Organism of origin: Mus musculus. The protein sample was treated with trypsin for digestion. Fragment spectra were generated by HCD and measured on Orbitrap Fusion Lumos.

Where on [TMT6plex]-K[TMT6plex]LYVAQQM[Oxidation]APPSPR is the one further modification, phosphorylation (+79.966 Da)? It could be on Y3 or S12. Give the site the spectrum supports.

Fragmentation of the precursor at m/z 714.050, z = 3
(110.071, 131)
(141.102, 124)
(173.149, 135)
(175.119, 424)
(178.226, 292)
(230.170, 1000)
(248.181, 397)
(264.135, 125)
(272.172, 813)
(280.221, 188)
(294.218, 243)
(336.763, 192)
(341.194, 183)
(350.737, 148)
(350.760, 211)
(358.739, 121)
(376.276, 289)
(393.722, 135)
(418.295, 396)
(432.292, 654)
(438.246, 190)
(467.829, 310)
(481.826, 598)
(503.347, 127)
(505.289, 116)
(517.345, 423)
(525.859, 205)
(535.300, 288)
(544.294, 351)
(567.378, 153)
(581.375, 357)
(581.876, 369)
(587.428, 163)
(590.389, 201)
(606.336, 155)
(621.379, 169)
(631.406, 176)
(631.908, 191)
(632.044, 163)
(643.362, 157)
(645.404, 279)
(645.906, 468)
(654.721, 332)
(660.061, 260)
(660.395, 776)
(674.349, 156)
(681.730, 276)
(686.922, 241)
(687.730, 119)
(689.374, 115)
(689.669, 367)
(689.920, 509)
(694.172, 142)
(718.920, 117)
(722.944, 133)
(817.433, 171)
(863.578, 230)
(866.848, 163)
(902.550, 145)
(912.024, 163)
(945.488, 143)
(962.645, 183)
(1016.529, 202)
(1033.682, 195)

The site is S12, and the peptide is written [TMT6plex]-K[TMT6plex]LYVAQQM[Oxidation]APPS[Phospho]PR. The modification must be on S12, not on Y3, to fit b3++ at 432.292, b4++ at 481.826 and b5++ at 517.345.

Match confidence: very strong, 99%
Peaks accounted for: 175.12 y1, 230.17 intact tag, 272.17 y2, 294.22 b1++, 341.19 y3-H3PO4, 350.76 b2++, 432.29 b3++, 438.25 y4-H3PO4, 481.83 b4++, 517.35 b5++, 535.30 y5-H3PO4, 581.38 b6++, 581.88 b6++ 13C, 587.43 b1, 606.34 y6-H3PO4, 645.40 b7++, 718.92 b8++, 863.58 b3, 962.65 b4, 1033.68 b5